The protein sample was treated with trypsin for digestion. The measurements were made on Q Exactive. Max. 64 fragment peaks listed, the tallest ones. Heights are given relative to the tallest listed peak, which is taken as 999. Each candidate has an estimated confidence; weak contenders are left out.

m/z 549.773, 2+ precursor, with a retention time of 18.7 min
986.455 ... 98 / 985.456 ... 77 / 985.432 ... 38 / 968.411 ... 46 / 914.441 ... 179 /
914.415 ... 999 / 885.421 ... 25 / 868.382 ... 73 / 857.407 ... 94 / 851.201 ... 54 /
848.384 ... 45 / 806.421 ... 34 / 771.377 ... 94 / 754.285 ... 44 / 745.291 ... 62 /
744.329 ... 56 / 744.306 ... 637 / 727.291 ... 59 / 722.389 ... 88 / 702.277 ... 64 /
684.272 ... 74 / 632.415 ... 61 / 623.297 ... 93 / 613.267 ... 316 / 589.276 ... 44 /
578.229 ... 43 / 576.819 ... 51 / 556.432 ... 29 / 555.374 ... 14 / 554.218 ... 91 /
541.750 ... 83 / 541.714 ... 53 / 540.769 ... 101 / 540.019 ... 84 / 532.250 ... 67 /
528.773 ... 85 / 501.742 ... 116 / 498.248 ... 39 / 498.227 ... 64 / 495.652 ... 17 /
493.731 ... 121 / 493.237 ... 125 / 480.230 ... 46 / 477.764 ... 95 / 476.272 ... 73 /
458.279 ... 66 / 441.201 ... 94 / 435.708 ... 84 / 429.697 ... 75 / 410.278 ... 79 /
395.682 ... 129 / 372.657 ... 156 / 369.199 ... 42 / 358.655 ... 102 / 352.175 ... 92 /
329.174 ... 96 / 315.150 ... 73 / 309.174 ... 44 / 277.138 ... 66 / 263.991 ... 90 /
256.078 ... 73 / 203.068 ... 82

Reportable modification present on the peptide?
No, none to report.

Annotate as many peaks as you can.
y3 +HGR (369.199), y4 +E (498.248), y5 +D (613.267), y6 +M (744.306), y6++ (372.657), y7 +L (857.407), y8 +G (914.415), y9 +A (985.456), y9++ (493.237), y3-NH3 (352.175), y4-H2O (480.230), y6-NH3 (727.291), y9-NH3 (968.411), precursor-H2O++ (540.769)

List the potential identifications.
LAGLMDEHGR [99%]

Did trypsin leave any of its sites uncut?
Missed cleavages: none.

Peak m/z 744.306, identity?
The signal at m/z 744.306 is annotated y6: the last 6 residues (MDEHGR), charge 1+.

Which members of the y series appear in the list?
y3, y4, y5, y6, y7, y8 and y9.